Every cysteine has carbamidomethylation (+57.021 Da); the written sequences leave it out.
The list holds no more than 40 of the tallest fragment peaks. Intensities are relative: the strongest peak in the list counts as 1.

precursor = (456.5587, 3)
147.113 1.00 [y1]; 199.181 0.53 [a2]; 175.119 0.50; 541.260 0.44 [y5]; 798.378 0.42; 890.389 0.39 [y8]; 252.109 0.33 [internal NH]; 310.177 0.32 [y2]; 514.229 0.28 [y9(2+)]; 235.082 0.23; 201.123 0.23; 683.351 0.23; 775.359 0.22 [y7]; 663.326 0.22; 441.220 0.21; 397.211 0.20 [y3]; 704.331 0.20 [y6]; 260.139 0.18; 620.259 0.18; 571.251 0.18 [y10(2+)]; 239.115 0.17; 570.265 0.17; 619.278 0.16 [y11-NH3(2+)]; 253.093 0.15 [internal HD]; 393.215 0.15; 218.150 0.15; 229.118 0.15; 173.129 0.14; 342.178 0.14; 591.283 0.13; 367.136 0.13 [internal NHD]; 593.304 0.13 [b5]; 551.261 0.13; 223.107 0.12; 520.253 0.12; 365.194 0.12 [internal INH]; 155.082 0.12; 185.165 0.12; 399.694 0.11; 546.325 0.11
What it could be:
#1 IINHDAYGSSYK - 99%
Mods: none
Calculated monoisotopic mass: 1366.6517 Da
Mass error: +1.9 ppm
Intensity explained: 52%
Bond coverage: 9 of 11
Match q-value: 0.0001
From protein: Aurora kinase (Aurora-B, L8B3S6)
Position in protein: 14-25
Taxon: Bombyx mori

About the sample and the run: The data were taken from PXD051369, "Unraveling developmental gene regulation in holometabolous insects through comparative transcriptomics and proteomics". Species: Bombyx mori. Sample conditions: material: whole animal; time: egg, freshly laid (white); stage: egg. The protein sample was treated with trypsin for digestion. Fragmentation by HCD; spectra measured on Orbitrap Exploris 480.